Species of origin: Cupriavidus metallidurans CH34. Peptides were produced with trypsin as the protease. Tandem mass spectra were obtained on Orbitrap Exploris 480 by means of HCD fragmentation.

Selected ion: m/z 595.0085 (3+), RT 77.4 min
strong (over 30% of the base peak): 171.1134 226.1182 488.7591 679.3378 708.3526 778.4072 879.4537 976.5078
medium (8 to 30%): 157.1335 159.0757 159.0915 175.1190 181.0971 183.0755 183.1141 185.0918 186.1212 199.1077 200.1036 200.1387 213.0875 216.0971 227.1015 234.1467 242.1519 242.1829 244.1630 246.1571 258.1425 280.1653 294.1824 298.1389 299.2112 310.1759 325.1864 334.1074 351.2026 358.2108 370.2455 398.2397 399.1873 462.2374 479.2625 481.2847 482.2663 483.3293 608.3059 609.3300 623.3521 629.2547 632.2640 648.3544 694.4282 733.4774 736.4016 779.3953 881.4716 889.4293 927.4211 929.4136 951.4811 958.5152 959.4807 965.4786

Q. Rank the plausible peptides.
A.
- IKQLPQVPTVAEQGFK - confident, 99%

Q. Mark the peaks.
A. 242.1829 b2+, 294.1824 y2+, 325.1864 int PQV, 351.2026 y3+, 370.2455 b3+, 462.2374 y4-NH3+, 479.2625 y4+, 483.3293 b4+, 488.7591 y9++, 608.3059 y5+, 679.3378 y6+, 778.4072 y7+, 879.4537 y8+, 958.5152 y9-H2O+, 959.4807 y9-NH3+, 976.5078 y9+